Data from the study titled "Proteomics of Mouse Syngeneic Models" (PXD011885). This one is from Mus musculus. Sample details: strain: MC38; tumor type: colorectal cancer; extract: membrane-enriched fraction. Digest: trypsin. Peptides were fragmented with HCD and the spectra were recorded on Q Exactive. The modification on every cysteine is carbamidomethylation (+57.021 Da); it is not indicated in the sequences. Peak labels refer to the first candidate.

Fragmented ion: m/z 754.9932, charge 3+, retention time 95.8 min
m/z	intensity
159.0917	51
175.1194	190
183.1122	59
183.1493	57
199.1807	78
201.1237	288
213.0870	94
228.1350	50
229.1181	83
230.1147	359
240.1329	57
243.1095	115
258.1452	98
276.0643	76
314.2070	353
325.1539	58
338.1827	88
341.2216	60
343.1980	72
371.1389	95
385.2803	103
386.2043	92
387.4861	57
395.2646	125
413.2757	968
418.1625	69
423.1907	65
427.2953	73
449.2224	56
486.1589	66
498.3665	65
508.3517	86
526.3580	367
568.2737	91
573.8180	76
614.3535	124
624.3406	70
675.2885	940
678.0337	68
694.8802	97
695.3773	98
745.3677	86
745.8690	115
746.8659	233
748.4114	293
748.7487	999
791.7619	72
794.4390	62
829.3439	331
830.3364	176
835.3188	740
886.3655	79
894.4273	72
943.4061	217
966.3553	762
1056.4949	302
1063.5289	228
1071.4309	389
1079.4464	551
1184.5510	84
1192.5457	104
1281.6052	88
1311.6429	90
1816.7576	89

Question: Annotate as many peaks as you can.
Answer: [(675.2885, "y_5+"), (966.3553, "y_7+"), (835.3188, "y_6+"), (1079.4464, "y_8+"), (1071.4309, "b_10+"), (829.3439, "b_7+"), (201.1237, "a_2+"), (175.1194, "y_1+"), (243.1095, "int(GGQ)"), (371.1389, "b_3-H2O+"), (568.2737, "int(PDIGGQ)"), (229.1181, "b_2+"), (886.3655, "b_8+"), (418.1625, "y_6++"), (486.1589, "b_4-H2O+"), (228.1350, "int(IGG)")]

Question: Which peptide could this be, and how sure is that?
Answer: EVCDPDIGGQILMCPQCDR (secure, 99%)

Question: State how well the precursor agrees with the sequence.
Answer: The calculated value is m/z 754.9919, and the resulting error is +1.8 ppm.